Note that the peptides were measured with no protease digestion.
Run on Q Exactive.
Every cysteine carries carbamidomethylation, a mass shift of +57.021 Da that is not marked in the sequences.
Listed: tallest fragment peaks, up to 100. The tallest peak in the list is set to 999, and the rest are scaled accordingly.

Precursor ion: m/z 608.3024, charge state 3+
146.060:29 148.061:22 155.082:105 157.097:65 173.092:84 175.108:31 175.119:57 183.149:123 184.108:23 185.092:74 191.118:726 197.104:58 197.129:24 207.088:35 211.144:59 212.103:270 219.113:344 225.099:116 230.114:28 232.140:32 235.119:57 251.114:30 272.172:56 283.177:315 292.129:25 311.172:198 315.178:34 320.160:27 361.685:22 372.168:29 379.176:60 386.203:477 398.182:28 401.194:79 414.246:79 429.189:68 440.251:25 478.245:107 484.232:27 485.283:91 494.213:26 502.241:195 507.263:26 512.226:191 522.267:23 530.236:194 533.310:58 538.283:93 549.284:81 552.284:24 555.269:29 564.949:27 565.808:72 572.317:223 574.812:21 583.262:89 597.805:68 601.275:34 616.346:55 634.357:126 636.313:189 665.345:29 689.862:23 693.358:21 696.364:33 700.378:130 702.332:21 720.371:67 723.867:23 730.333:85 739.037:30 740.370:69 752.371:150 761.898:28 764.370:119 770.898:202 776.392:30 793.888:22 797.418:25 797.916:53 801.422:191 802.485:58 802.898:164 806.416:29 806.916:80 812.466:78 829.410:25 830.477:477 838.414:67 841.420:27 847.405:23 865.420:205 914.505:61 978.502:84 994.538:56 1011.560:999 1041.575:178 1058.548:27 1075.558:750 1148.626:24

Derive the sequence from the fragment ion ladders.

With a charge of 3+, the precursor at m/z 608.3024 amounts to 1821.885 Da as a neutral molecule.

y series, C-terminal residue first, counted from water plus a proton (19.018):
y1 175.119: +156.101 = R
y2 232.140: +57.021 = G
y3 379.176: +147.036 = M(+15.99)
y4 478.245: +99.069 = V
y5 549.284: +71.039 = A
y6 636.313: +87.029 = S
y7 764.370: +128.057 = Q
y8 865.420: +101.050 = T
y9 978.502: +113.082 = L/I
y10 1075.558: +97.056 = P
End of the y ladder to MH+: 747.33 = a gap that this step does not resolve

Series: b; read from: N-terminus; start: a proton (1.007):
b2 219.113: +218.106 = maybe A + F; order not shown
b3 320.160: +101.047 = T

The complement of y 1075.558 lies 428.18 from b 320.160: a gap that this step does not resolve

Result: [218.106]T[428.18]PLTQSAVM[Oxidation]GR, incomplete where a mass is shown. Read L as L or I.

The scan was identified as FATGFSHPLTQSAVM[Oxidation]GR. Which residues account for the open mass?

FA accounts for the 218.106 gap (calc. 218.106).
GFSH accounts for the 428.18 gap (calc. 428.181).
Calculated mass 1821.883 Da; observed 1821.885 Da.

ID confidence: confident, 99%
Peak identities: 175.119 y1, 191.118 a2, 212.103 int. ATG-H2O, 219.113 b2, 230.114 int. ATG, 232.140 y2, 292.129 int. GFS, 315.178 y3-CH4SO, 320.160 b3, 372.168 int. FSH, 379.176 y3, 386.203 int. QSAV, 414.246 y4-CH4SO, 429.189 int. GFSH, 440.251 int. PLTQ, 478.245 y4, 485.283 y5-CH4SO, 538.283 y10²⁺, 549.284 y5, 572.317 y6-CH4SO, 597.805 y11-H2O²⁺, 636.313 y6, 700.378 y7-CH4SO, 720.371 y14-CH4SO²⁺, 723.867 y13²⁺, 730.333 b7-H2O, 752.371 y14²⁺, 764.370 y7, 770.898 y15-CH4SO²⁺, 793.888 y15-H2O²⁺, 801.422 y8-CH4SO, 802.898 y15²⁺, 806.416 y16-CH4SO²⁺, 829.410 y16-H2O²⁺, 838.414 y16²⁺, 847.405 y8-H2O, 865.420 y8, 914.505 y9-CH4SO, 978.502 y9, 1011.560 y10-CH4SO, 1075.558 y10